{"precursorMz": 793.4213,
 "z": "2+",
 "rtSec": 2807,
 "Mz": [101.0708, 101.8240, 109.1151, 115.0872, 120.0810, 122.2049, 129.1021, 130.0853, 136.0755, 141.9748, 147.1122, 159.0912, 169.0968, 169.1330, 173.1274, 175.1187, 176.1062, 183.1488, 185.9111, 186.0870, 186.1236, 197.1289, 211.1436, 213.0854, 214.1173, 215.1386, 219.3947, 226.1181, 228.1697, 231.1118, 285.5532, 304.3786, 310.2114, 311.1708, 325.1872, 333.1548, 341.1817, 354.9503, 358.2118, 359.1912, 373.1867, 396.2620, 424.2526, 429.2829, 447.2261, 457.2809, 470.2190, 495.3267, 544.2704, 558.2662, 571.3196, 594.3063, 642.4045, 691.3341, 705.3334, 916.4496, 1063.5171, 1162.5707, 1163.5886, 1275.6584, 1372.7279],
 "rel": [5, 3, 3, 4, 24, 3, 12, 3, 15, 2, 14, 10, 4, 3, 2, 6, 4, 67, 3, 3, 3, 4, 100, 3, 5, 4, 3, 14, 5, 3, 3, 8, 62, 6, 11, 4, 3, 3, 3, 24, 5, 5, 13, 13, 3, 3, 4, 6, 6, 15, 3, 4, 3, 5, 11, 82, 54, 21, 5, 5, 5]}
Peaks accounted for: immonium Q = 101.07, immonium F = 120.08, y1-H2O = 129.10, y1-NH3 = 130.09, y1 = 147.11, a3 = 186.12, b3 = 214.12, int. VPL = 310.21, b4 = 311.17, int. QFG = 333.15, y3-H2O = 341.18, y3 = 359.19, int. FPQ = 373.19, a5 = 396.26, b5 = 424.25, int. PLVF = 457.28, y4-NH3 = 470.22, y5 = 544.27, int. PQFGQ = 558.27, y6 = 691.33, y8 = 916.45, y9 = 1063.52, y10 = 1162.57, y11 = 1275.66, y12 = 1372.73
Best candidate: GGVPLVFPQFGQPDK (confident, 99%)
Molecular formula: C75H112N18O20; Monoisotopic mass: 1584.8300 Da; Precursor error: -1.2 ppm; Matched intensity: 53%; Bond coverage: 9 of 14; Measured neutral mass: 1584.828 Da

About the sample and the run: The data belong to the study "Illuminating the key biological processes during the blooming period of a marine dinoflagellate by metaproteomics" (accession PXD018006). Sample source (organism): Prorocentrum donghaiense. Conditions of this sample: material: cells (field phytoplankton); setting: coastal sea, dinoflagellate bloom area; extract: tryptic peptides, high-pH reversed-phase fraction. Proteins were cut into peptides with trypsin. Acquired on Q Exactive HF with HCD.